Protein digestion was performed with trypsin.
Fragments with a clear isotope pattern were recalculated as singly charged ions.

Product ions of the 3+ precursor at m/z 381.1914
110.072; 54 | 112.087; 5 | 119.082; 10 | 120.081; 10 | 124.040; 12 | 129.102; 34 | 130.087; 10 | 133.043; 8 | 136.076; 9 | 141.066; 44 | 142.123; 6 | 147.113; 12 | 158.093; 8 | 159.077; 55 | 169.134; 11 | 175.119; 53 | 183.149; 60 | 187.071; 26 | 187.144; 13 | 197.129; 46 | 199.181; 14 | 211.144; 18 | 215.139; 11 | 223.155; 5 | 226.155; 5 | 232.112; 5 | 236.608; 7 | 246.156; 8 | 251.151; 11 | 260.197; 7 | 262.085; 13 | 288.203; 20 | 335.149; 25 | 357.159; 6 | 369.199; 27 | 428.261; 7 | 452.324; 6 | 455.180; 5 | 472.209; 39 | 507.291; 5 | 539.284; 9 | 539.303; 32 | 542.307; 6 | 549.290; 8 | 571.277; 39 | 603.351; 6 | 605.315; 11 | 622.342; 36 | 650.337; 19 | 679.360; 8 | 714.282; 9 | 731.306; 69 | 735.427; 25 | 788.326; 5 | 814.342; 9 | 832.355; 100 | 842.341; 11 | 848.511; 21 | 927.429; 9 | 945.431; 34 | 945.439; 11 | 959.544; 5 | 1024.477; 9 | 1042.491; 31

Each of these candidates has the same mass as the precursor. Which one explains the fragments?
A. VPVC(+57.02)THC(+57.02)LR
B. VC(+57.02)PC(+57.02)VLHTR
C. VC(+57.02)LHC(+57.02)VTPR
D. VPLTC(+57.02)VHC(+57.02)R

Pick D, VPLTC(+57.02)VHC(+57.02)R.

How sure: very strong, 99%
Annotation:
- y(1), 175.119
- y(2), 335.149
- y(3), 472.209
- y(3)^2+, 236.608
- y(4), 571.277
- y(5), 731.306
- y(6), 832.355
- y(7), 945.439
- y(8), 1042.491
- b(2), 197.129
- y(1)-17, 158.093
- y(3)-17, 455.180
- y(5)-17, 714.282
- y(6)-18, 814.342
- y(7)-18, 927.429
- y(8)-18, 1024.477
- a(2), 169.134
- internal PL-28, 183.149
- internal LT-28, 187.144
- internal PL, 211.144
- internal LT, 215.139
- internal TC(+57.02), 262.085
- imm(H), 110.072
- imm(R-17), 112.087
- imm(C(cam)), 133.043